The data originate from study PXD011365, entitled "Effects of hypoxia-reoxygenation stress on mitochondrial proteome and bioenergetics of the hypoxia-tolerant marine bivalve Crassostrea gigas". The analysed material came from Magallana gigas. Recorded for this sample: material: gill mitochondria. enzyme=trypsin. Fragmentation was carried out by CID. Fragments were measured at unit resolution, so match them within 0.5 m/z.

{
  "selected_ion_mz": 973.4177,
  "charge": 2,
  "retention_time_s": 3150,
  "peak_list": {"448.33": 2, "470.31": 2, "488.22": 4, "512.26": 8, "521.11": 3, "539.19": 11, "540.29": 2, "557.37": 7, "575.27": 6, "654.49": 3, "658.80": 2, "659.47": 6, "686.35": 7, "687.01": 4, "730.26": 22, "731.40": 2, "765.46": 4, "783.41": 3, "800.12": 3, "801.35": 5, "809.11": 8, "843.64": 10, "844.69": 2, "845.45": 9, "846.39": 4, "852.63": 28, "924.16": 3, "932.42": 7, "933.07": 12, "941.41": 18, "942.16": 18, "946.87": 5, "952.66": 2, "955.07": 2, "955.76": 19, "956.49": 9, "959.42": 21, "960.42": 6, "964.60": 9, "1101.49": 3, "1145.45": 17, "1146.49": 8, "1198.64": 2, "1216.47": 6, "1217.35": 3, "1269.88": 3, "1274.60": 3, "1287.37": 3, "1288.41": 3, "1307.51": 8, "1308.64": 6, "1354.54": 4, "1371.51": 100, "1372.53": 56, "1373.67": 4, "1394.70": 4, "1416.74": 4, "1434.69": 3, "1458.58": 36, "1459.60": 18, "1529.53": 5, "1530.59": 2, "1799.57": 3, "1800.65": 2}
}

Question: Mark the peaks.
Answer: b5-H2O = 470.31; b5 = 488.22; y4 = 512.26; b6-H2O = 557.37; b6 = 575.27; y11(2+) = 686.35; y6 = 730.26; y6 M+1 = 731.40; y13(2+) = 765.46; b8-H2O = 783.41; b8 = 801.35; y14(2+) = 809.11; y7 = 845.45; y7 M+1 = 846.39; y15(2+) = 852.63; y8-H2O = 941.41; y8 = 959.42; y8 M+1 = 960.42; p-H2O(2+) = 964.60; b10 = 1101.49; y9 = 1145.45; y9 M+1 = 1146.49; b11 = 1216.47; b11 M+1 = 1217.35; y10 = 1274.60; y11-NH3 = 1354.54; y11 = 1371.51; y11 M+1 = 1372.53; b13 = 1434.69; y12 = 1458.58; y12 M+1 = 1459.60; y13 = 1529.53; y13 M+1 = 1530.59; b16 = 1799.57; b16 M+1 = 1800.65

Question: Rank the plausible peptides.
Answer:
- LESSASPEWNDAFM(+15.99)M(+15.99)AK, probability 99%

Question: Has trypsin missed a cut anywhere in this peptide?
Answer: There are none.

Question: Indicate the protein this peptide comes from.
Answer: CD109 antigen (CGI_10023706, K1QTV1), residues 1747 to 1763 (not unique: other genes encoding it, 1).